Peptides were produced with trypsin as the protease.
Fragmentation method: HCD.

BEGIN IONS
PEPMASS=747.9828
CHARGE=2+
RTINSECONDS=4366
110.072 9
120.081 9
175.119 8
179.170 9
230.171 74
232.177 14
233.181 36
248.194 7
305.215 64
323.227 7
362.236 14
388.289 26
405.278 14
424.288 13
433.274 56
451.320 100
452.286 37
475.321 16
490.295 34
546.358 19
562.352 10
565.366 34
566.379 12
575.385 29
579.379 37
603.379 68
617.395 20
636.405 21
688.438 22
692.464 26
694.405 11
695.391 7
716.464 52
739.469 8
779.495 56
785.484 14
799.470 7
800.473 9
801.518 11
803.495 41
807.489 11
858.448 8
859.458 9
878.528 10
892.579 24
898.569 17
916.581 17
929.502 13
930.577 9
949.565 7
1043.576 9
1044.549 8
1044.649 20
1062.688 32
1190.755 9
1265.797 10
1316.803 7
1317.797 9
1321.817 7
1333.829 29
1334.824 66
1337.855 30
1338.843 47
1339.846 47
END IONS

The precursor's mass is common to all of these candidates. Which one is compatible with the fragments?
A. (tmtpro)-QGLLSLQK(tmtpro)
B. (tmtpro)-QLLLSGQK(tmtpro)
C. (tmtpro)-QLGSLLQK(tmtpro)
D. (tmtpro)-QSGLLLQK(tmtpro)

A, i.e. (tmtpro)-QGLLSLQK(tmtpro).

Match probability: 99%
Labelled peaks:
* 305.215 = cleaved tag
* 405.278 = a1
* 433.274 = b1
* 451.320 = y1
* 490.295 = b2
* 562.352 = y2-NH3
* 575.385 = a3
* 579.379 = y2
* 603.379 = b3
* 692.464 = y3
* 716.464 = b4
* 739.469 = prec-NH3++
* 779.495 = y4
* 785.484 = b5-H2O
* 803.495 = b5
* 892.579 = y5
* 898.569 = b6-H2O
* 916.581 = b6
* 1044.649 = b7
* 1062.688 = y7
Looks chimeric with: (tmtpro)-GLAAALENK(tmtpro)/2 at m/z 747.96, with b2 475.321, b3 546.358, y2 565.366, b4 617.395, y3 694.405, b6 801.518, y4 807.489, y5 878.528, y6 949.565